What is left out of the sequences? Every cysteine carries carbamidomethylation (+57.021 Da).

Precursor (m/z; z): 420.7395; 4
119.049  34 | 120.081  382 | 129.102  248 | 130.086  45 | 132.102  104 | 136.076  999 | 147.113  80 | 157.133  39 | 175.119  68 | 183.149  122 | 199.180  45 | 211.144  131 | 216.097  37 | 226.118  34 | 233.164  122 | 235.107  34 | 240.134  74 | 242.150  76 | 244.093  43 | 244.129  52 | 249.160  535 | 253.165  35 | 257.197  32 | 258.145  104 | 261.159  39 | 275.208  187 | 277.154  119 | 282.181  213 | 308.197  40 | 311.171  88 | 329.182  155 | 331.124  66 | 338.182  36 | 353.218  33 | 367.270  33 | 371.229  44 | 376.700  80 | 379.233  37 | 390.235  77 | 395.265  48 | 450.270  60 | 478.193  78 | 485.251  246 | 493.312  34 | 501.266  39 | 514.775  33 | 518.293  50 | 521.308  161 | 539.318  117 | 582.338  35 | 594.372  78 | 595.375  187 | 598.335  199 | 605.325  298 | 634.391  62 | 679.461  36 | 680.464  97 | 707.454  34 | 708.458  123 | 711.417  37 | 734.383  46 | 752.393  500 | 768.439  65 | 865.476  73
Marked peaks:
136.076	Y immonium
249.160	internal-LY-CO
752.393	y6
120.081	F immonium
605.325	y5
129.102	y1-H2O
282.181	internal-PLA
275.208	y2
521.308	b5-H2O
211.144	internal-PL
183.149	internal-PL-CO
277.154	internal-LY
539.318	b5
258.145	b2
376.700	y6(2+)
147.113	y1
478.193	internal-FSQD
390.235	y3
240.134	b2-H2O
865.476	y7
331.124	internal-SQD
634.391	b6-H2O
450.270	b4-H2O
244.129	internal-DK
518.293	y4
395.265	internal-PLAL
734.383	y6-H2O
130.086	y1-NH3
244.093	internal-QD
501.266	y4-NH3
261.159	b5-H2O(2+)
216.097	internal-SQ
235.107	internal-FS
514.775	y8(2+)
257.197	y2-H2O
Matches:
#1 EKPLALYIFSQDKK (confidence 0.98)
Molecular formula: C79H126N18O22; Mass error: -0.3 ppm; Matched intensity: 71%; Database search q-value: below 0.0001; Source protein: Aldehyde dehydrogenase family 3 member A2 (aldh3a2b, A0A8C4D9H3); Location: 291-304; Residues the ladder does not order: E1-K2, P3-A5
Likely also present: AGLIFYR, charge 2, m/z 420.24; its peaks: y1 175.119, b3 242.150, y2 338.182, y3 485.251, y4 598.335, y5 711.417, y6 768.439

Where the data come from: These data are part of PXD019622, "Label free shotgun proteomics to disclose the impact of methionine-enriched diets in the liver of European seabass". Source organism: Dicentrarchus labrax. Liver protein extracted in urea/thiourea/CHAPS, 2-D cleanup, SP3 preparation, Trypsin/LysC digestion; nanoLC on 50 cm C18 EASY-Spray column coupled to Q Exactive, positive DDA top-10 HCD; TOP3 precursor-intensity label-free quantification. Conditions of this sample: material: liver; time: 85 days of feeding. For digestion, trypsin was used. The instrument was Q Exactive.